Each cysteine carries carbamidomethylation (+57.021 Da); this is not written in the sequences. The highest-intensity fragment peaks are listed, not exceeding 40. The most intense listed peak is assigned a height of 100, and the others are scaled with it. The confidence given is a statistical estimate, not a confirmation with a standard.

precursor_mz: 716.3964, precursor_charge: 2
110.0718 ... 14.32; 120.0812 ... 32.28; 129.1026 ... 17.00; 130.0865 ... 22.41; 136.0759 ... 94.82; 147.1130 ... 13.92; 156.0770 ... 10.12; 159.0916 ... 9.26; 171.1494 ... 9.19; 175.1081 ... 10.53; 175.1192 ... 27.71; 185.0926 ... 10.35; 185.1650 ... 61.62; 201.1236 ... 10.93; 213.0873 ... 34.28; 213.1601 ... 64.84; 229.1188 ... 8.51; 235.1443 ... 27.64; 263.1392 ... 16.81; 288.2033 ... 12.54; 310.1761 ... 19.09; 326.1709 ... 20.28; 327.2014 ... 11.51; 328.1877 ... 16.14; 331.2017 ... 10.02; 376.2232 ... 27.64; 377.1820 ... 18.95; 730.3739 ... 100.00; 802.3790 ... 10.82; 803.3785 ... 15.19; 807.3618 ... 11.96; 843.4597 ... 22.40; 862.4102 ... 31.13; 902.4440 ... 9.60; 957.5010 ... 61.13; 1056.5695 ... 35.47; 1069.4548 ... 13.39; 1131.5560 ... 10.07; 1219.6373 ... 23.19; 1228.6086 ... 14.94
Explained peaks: 175.1192 y1 +R | 288.2033 y2 +L | 730.3739 y6 | 843.4597 y7 +L | 957.5010 y8 +N | 1056.5695 y9 +V | 1219.6373 y10 +Y | 213.1601 b2 +VL | 376.2232 b3 +Y | 185.1650 a2 | 185.0926 internal PS | 235.1443 internal YV-CO | 263.1392 internal YV | 327.2014 internal VNL | 377.1820 internal YVN | 136.0759 imm(Y)
Candidate: VLYVNLPSEELR (confidence 0.99)
Theoretical neutral mass: 1430.7769 Da; Intensity explained: 62%; Measured neutral mass: 1430.778 Da; Order taken from the database: V1-L2, P7-E10

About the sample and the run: Source species: Macrostomum lignano. Conditions of this sample: strain: DV1; material: tail tissue; extract: deglycosylated. Peptides were produced with trypsin as the protease. Tandem mass spectra were obtained on Q Exactive by means of HCD fragmentation.